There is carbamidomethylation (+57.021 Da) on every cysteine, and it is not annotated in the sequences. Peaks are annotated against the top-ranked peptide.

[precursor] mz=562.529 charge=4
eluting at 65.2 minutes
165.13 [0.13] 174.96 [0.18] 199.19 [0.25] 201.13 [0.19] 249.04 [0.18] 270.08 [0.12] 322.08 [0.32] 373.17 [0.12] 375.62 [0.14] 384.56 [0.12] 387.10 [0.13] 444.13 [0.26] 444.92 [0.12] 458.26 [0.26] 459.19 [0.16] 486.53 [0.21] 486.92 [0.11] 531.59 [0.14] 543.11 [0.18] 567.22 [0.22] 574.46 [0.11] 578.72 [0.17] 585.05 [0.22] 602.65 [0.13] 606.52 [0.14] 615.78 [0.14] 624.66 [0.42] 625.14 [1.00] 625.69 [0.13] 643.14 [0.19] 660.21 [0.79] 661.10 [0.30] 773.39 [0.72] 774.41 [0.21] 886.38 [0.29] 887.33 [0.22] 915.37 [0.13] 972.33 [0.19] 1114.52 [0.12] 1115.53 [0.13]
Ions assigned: {"y1": 174.96, "y2": 322.08, "y3": 459.19, "y5": 660.21, "y6": 773.39, "y6(2+)": 387.10, "y7": 886.38, "y9": 1114.52, "b7": 915.37, "b7(2+)": 458.26, "b8(2+)": 531.59, "b9(2+)": 567.22, "b10(2+)": 625.14, "b10-H2O(2+)": 615.78, "a2": 249.04, "y5 M+1": 661.10, "y6 M+1": 774.41}
Rank 1: FETDREHFADLLLSNHFR
Estimated probability: 0.99
Mods: none; Chemical formula: C101H147N29O30; Monoisotopic mass: 2246.0869 Da; Cleavages seen: 10 of 17; Stretches of unproven order: F1-H7, S14-N15

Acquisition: Cleaved with trypsin. Fragmentation = HCD. MS2 resolution: low (0.5 m/z tolerance).